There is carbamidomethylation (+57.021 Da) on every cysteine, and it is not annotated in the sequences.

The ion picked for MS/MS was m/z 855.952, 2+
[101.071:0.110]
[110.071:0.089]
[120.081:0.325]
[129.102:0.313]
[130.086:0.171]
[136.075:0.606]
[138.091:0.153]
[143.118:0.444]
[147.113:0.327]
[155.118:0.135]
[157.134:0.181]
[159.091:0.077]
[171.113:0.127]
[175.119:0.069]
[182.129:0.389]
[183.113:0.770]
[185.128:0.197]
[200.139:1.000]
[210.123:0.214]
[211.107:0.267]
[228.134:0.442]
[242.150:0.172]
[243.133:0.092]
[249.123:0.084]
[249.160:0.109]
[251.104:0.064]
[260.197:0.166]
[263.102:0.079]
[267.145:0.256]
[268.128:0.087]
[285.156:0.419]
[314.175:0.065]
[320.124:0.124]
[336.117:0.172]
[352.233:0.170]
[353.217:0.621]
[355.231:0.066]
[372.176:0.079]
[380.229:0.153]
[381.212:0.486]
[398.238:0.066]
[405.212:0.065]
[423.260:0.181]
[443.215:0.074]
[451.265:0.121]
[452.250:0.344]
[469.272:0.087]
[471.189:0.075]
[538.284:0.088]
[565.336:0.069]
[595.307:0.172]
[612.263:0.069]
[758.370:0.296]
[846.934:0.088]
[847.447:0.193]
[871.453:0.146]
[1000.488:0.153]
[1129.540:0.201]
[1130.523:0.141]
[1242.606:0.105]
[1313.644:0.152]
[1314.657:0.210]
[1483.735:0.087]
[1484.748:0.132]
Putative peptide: unidentified

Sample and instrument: enzyme=trypsin. Measured on Q Exactive (HCD).